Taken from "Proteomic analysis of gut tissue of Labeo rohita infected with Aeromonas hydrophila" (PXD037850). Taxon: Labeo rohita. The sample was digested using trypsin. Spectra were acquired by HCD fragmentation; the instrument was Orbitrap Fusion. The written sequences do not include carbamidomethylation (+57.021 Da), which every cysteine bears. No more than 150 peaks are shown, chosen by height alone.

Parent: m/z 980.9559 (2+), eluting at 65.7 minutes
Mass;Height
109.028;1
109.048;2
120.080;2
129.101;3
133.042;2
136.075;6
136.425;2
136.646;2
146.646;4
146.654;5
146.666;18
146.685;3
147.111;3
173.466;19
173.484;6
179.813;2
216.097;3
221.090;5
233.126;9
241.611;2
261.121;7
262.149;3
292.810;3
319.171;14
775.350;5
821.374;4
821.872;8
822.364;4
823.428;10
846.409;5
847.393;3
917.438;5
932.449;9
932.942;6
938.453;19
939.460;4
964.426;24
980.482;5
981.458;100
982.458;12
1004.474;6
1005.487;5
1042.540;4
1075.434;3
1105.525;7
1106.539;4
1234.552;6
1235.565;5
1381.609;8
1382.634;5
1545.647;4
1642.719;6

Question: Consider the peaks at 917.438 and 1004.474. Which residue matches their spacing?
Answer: The distance between the peaks is 87.036, which fits the residue mass of serine (S), 87.032.

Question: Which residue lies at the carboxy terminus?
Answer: Arginine, i.e. R.

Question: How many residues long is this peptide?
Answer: It has 18 residues.

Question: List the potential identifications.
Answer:
1. YGVPYFETSAANGENVSR (99%)

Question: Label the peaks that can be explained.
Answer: Imm-F at 120.08 | Imm-Y at 136.08 | b2 at 221.09 | y2 at 262.15 | y7 at 775.35 | y15^2 at 821.37 | y15^2 isotope at 821.87 | y8 at 846.41 | y9 at 917.44 | y10 at 1004.47 | y11 at 1105.53 | y12 at 1234.55 | y12 isotope at 1235.57 | y13 at 1381.61

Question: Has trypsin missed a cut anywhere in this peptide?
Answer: It has none.

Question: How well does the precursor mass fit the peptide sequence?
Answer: Theoretical m/z 980.9554; mass error +0.5 ppm.

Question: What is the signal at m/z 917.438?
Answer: The peak at m/z 917.438 is assigned to y9, which represents the last 9 residues (AANGENVSR), charge 1+.

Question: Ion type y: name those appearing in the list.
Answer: y2, y7, y8, y9, y10, y11, y12, y13 and y15.